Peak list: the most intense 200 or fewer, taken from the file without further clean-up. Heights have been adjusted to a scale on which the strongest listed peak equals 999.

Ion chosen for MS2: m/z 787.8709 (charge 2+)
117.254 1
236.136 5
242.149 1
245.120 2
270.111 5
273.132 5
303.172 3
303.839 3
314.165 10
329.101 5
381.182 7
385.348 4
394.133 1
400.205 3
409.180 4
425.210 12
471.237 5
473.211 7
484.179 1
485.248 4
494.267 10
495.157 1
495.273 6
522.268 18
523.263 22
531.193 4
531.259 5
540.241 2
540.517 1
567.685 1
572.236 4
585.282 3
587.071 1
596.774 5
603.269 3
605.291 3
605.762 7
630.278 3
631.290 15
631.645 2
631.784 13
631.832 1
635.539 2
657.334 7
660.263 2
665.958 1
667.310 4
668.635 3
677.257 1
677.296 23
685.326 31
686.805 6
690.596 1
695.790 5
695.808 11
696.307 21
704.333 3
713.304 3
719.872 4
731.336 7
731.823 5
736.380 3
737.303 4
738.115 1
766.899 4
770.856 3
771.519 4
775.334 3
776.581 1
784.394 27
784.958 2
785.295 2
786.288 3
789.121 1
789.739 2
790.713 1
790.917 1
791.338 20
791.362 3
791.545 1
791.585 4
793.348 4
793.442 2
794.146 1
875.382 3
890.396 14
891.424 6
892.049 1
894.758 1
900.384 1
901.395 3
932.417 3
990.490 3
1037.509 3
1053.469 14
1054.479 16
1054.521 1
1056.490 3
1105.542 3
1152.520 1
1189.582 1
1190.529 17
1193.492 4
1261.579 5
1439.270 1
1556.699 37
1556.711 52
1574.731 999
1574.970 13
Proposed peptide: LAEAHYVNHDYSR
ID confidence: good
Could also be: none close
Modifications: none
Molecular formula: C69H99N21O22
Monoisotopic mass: 1573.7274 Da
Bonds covered: 9 of 12
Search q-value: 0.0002
Neutral mass: 1573.727 Da
Residues the ladder does not order: L1-A2, Y11-R13
What each peak is: 245.120 y2-NH3, 314.165 b3, 425.210 y3, 494.267 a5, 495.273 a5 M+1, 522.268 b5, 540.241 y4, 631.290 y10(2+), 657.334 a6, 660.263 y5-NH3, 667.310 b6-H2O, 677.296 y5, 685.326 b6, 686.805 y11-H2O(2+), 695.808 y11(2+), 784.394 b7, 791.338 y6, 1053.469 y8, 1054.479 y8 M+1, 1190.529 y9, 1574.731 precursor

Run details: Source organism: Akkermansia muciniphila ATCC BAA-835. Sample details: strain: ATCC BAA-835; treatment: monoculture; medium: BHI base medium; material: cell pellet; time: 24 h. The digest was prepared with trypsin. Spectra from timsTOF Pro.